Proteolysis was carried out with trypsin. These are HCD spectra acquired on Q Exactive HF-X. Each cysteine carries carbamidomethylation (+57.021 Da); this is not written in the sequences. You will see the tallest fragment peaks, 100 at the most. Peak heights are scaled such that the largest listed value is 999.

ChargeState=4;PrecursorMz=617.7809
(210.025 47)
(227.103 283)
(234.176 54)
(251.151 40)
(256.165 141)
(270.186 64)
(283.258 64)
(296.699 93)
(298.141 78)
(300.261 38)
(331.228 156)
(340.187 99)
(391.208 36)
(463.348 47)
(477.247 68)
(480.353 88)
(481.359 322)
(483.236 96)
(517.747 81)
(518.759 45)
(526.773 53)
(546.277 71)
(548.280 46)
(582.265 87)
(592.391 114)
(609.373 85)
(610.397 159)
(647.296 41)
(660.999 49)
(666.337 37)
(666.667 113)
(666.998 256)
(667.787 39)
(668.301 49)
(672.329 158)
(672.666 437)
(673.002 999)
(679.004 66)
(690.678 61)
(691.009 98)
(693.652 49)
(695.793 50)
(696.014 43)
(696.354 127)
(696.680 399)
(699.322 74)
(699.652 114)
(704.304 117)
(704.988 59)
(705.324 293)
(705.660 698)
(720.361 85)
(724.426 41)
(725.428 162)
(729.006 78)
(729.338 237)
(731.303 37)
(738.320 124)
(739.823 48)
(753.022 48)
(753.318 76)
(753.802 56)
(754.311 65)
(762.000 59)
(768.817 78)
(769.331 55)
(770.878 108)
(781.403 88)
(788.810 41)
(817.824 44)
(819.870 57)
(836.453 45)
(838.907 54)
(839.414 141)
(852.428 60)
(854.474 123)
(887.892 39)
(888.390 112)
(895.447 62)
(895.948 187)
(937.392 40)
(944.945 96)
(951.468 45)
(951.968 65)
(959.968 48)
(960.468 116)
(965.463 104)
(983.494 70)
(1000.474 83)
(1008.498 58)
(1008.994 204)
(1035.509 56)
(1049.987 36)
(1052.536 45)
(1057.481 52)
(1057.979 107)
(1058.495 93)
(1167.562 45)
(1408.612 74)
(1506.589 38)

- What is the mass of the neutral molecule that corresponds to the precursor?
  Neutral mass = 4 × (m/z − 1.00728) = 2467.094 Da.

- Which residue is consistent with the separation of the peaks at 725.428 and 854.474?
  It works out to 129.046, which fits glutamate (E) (residue mass 129.043).

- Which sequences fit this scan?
  IAAPELHK[Label:2H(4)]GDS[Phospho]DS[Phospho]EEDEPTK[Label:2H(4)]K[Label:2H(4)], probability 0.99

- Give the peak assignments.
  y4 at 481.359 | y6 at 725.428 | y5 at 610.397 | PTK[Label:2H(4)] internal at 331.228 | b3 at 256.165 | y18^3 at 738.320 | y7 at 854.474 | y5-H2O at 592.391 | y15-H3PO4^2 at 888.390 | y18-H3PO4^2 at 1057.979 | PEL internal at 340.187 | y16-H3PO4^2 at 944.945 | y5-H2O^2 at 296.699 | APE internal at 298.141 | PELH internal at 477.247 | y2 at 283.258 | y19^3 at 762.000 | y14-H3PO4^2 at 819.870 | y13-H3PO4^2 at 753.802 | y9-H3PO4^2 at 526.773 | y4-H2O at 463.348 | y7-H2O at 836.453 | y9-H3PO4 at 1052.536 | y10-H3PO4 at 1167.562 | y15^2 at 937.392 | y11-H3PO4^2 at 667.787

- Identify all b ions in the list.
  b3.